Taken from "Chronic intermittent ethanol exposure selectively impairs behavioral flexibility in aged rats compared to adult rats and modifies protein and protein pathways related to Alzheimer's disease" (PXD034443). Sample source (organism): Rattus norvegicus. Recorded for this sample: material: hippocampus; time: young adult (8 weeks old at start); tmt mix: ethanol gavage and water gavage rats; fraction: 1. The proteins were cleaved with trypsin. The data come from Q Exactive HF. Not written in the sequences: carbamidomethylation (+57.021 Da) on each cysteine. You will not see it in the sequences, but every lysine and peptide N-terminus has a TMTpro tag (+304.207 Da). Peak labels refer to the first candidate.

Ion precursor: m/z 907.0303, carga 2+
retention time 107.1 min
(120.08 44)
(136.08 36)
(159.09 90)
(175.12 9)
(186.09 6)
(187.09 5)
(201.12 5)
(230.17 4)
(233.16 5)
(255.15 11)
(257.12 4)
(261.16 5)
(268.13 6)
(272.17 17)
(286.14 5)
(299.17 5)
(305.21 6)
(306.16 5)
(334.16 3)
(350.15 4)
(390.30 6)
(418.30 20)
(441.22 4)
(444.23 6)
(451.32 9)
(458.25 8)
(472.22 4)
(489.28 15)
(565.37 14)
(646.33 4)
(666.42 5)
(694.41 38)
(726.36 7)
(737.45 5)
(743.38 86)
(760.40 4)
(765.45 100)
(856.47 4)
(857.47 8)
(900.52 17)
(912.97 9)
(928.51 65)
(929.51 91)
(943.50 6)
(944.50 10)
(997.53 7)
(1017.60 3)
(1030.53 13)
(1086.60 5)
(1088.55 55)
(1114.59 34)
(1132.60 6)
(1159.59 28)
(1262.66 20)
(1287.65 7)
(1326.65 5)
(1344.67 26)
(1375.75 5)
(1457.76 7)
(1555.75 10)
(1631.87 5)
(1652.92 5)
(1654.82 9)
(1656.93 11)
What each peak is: 175.12 = y1 +R; 489.28 = y5; 666.42 = b3 +TFI; 120.08 = imm. F; 305.21 = intact tag
Best match: TFIGIFLIDGVTGR
Est. probability: 60%
Competing matches: none
Measured neutral mass: 1812.046 Da